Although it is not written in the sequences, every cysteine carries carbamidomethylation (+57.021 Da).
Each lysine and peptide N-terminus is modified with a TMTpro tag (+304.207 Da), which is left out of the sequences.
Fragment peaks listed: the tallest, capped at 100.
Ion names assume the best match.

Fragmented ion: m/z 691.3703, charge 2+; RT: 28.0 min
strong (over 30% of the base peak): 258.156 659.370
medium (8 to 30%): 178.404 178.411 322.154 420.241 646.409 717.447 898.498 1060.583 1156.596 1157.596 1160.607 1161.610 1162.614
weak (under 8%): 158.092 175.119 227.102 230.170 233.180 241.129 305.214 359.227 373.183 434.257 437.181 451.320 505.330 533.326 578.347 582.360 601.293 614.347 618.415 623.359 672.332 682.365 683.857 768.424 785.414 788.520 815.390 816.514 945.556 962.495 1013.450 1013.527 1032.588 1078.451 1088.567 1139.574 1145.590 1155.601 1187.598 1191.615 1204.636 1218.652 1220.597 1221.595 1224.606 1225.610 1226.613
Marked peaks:
ion	m/z
y1 +R	175.119
y2 +M[Oxidation]	322.154
y3 +D	437.181
y8	962.495
b1 +D	420.241
b2 +I	533.326
b3 +L	646.409
b4 +A	717.447
b5 +V	816.514
b6 +E	945.556
b7 +D	1060.583
y1-NH3	158.092
y2-CH4SO	258.156
y3-CH4SO	373.183
y5-CH4SO	601.293
y6-CH4SO	672.332
y7-CH4SO	785.414
y8-CH4SO	898.498
a2	505.330
a3	618.415
a5	788.520
a7	1032.588
prec-CH4SO²⁺	659.370
prec-H2O²⁺	682.365
intact tag	305.214
Assignment: DILAVEDM[Oxidation]R
How sure: near certain, 99%
Modified residues: oxidation on M8; Share of listed intensity explained: 64%; Organism: Homo sapiens; Residues the ladder does not order: none

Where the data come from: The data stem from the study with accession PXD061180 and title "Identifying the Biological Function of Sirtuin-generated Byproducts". The origin of the sample is Homo sapiens. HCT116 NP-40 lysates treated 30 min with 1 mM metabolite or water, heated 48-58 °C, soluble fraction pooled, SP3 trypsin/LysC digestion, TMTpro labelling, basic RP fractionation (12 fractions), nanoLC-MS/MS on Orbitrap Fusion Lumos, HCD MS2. Sample details: strain: HCT116; material: cell lysate; extract: soluble fraction after 48-58 °C heat gradient; multiplexed treatments: water control, O-acetyl-ADP-ribose, ADP-ribose, nicotinamide, NAD, AMP (1 mM each). The enzyme used for digestion was trypsin. For these measurements the instrument was Orbitrap Fusion Lumos and fragmentation was done by HCD.